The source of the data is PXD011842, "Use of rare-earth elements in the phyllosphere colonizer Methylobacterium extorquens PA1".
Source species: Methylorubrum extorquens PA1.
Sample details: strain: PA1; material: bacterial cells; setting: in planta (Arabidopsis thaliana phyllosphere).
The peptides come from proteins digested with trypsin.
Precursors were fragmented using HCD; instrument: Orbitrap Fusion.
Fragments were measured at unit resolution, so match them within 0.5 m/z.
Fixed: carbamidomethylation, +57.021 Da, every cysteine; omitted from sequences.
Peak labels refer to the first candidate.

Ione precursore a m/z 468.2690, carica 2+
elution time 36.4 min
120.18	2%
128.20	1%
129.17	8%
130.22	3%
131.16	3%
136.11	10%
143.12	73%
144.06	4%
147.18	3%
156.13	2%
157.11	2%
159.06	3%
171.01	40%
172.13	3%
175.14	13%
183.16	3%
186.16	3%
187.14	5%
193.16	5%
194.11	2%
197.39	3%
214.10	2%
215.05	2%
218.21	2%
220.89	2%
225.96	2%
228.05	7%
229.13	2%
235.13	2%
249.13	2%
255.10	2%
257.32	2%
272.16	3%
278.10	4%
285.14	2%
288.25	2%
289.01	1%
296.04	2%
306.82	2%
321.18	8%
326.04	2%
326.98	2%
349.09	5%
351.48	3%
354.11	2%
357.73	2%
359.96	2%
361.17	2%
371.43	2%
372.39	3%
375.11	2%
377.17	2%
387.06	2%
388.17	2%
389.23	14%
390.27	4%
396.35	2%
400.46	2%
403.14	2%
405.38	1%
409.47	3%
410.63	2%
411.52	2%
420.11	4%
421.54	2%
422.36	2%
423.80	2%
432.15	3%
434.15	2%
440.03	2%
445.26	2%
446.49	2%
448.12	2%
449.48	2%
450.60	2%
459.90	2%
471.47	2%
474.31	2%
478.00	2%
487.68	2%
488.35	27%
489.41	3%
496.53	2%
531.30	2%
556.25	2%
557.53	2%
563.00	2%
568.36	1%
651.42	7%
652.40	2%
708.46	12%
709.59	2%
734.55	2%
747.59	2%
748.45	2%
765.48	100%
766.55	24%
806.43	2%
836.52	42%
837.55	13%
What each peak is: 175.14: y1, 288.25: y2, 389.23: y3, 488.35: y4, 651.42: y5, 708.46: y6, 765.48: y7, 836.52: y8, 171.01: b2, 285.14: b4, 748.45: y7-NH3, 143.12: a2, 136.11: Y immonium, 390.27: y3 M+1, 489.41: y4 M+1, 652.40: y5 M+1, 709.59: y6 M+1, 766.55: y7 M+1, 837.55: y8 M+1
Assignment: VAGGYVTLR - confident
PTMs: none
Monoisotopic mass: 934.5236 Da
Intensity explained: 66%
Bonds covered: 8 of 8
Protein match: DUF1775 domain-containing protein (KEC54_08050, A0AAX3WMQ2)
Residues: 231-239
Measured neutral mass: 934.523 Da